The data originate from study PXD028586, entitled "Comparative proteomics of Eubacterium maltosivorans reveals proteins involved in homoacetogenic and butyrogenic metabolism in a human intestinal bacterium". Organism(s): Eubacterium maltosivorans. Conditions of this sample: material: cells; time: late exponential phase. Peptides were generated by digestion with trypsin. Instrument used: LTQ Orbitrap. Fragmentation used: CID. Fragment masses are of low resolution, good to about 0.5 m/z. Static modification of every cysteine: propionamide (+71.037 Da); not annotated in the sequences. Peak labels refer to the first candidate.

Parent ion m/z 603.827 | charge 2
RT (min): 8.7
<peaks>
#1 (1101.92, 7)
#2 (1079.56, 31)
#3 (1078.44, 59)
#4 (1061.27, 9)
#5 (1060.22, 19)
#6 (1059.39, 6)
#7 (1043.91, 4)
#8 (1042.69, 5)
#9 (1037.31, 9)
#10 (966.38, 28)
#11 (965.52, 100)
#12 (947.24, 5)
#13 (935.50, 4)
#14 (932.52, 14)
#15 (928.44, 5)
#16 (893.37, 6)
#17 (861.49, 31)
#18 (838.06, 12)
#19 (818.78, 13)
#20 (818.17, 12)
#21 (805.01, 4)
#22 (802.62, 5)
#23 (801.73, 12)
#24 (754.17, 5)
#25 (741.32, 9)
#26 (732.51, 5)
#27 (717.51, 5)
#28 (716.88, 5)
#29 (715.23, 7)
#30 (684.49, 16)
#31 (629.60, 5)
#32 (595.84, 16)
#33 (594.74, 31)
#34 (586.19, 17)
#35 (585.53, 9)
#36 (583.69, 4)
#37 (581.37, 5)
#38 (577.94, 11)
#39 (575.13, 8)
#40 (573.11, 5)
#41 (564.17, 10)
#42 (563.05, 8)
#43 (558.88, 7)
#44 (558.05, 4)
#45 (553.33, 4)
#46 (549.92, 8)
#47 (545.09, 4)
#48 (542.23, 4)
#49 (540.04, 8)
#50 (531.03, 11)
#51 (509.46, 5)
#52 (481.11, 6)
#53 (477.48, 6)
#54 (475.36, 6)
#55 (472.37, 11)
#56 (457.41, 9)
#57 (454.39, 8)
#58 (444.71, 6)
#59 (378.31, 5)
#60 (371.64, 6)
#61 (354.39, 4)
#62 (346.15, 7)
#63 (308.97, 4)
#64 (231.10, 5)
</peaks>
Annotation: 346.15 is y3, 475.36 is y4, 717.51 is y6, 965.52 is y8, 1078.44 is y9, 732.51 is b6, 861.49 is b7, 932.52 is b8, 457.41 is y4-H2O, 472.37 is b4-H2O, 1042.69 is b9-H2O, 531.03 is b9^2 or y9-H2O^2, 586.19 is b5-H2O or y5-NH3, 594.74 is p-H2O^2, 966.38 is y8 isotope, 1079.56 is y9 isotope
Assignment: KIFTNQEAQK (almost certain, 99%)
Modified residues: none
Monoisotopic mass: 1205.6404 Da
Explained intensity: 52%
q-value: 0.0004
Source protein: ATP-dependent protease ATPase subunit HslU (CPZ25_004790, A0A2A5TG64)
Organism: Eubacterium maltosivorans
Measured neutral mass: 1205.639 Da
Residues whose order the peaks leave open: F3-T4, N5-Q6, Q9-K10